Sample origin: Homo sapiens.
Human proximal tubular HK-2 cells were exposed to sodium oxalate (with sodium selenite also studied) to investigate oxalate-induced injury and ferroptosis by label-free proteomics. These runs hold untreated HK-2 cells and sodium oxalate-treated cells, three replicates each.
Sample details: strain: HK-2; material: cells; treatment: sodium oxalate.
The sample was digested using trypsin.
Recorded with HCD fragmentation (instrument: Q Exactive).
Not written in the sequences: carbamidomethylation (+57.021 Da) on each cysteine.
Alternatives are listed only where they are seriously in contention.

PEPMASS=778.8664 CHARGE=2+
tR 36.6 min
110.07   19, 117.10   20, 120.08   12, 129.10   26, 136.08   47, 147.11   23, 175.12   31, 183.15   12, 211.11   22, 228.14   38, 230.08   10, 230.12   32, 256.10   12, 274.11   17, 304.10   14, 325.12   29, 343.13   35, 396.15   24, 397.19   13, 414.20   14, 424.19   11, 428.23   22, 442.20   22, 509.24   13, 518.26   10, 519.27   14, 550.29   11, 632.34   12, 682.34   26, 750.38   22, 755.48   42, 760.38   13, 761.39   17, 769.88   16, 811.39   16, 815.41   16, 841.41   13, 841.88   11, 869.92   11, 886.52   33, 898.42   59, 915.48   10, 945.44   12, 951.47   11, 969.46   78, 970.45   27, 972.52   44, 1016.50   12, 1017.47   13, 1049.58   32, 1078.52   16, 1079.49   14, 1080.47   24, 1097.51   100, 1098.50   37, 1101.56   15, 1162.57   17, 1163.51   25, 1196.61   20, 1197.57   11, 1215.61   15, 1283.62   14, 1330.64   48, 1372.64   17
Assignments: 120.08 [immonium F] | 175.12 [y1] | 256.10 [b3-H2O] | 274.11 [b3] | 343.13 [b4-H2O] | 442.20 [b5-H2O] | 682.34 [y5] | 811.39 [y6] | 898.42 [y7] | 969.46 [y8] | 1079.49 [y9-H2O] | 1097.51 [y9] | 1283.62 [y11]
Ranking:
1. DGTSVQASESCLFR (confident)
PTMs: only the fixed ones; Elemental formula: C63H101N19O25S; Calculated monoisotopic mass: 1555.6937 Da; Share of listed intensity explained: 30%; Backbone bonds with an ion: 7 of 13; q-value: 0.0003; Taxon: Homo sapiens; Termini: one end was not made by the enzyme; Residues the ladder does not order: D1-T3, S4-V5, S10-F13